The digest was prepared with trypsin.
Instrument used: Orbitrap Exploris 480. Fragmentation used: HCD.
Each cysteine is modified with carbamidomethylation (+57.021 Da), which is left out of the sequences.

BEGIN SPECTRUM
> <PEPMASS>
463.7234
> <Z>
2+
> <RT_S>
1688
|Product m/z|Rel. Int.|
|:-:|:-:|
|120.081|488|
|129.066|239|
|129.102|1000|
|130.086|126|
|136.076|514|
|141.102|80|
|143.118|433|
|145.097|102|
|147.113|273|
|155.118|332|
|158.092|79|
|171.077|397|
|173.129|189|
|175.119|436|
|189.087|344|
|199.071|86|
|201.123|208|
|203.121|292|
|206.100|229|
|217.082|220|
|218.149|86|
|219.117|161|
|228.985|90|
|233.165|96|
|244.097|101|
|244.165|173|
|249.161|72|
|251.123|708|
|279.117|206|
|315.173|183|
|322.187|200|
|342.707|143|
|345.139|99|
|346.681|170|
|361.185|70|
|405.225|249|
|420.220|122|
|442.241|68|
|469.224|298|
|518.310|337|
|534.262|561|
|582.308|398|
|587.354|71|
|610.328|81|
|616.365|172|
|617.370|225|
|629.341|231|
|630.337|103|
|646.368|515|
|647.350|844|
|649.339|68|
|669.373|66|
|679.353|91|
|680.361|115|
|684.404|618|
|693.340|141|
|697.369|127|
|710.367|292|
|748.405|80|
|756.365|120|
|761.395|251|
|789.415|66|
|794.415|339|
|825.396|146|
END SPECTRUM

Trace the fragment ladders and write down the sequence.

Precursor (2+) at m/z 463.7234: neutral mass 925.432 Da.

Reading the y ions from the C-terminus, with water plus a proton (19.018) as the start:
y1 175.119: +156.101 = R
y2 322.187: +147.068 = F
y3 469.224: +147.037 = M(+15.99)
y4 582.308: +113.084 = L/I
y5 710.367: +128.059 = Q
y6 825.396: +115.029 = D
Between the last y ion and the whole peptide (MH+): 101.04 = T

b ions, from the N-terminus, starting at a proton (1.007):
b2 217.082: +216.075 = a gap that may be D + T, or E + S (this step gives no order)
b3 345.139: +128.057 = Q

Matched to TDQIM(+15.99)FR, 925.433 Da calc. The ladders do not distinguish L from I.

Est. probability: 99%
Labelled peaks: [(646.368, "y5-CH4SO"), (120.081, "imm F"), (175.119, "y1"), (582.308, "y4"), (189.087, "a2"), (518.310, "y4-CH4SO"), (469.224, "y3"), (710.367, "y5"), (761.395, "y6-CH4SO"), (405.225, "y3-CH4SO"), (217.082, "b2"), (322.187, "y2"), (825.396, "y6"), (693.340, "y5-NH3"), (345.139, "b3"), (199.071, "b2-H2O"), (158.092, "y1-NH3")]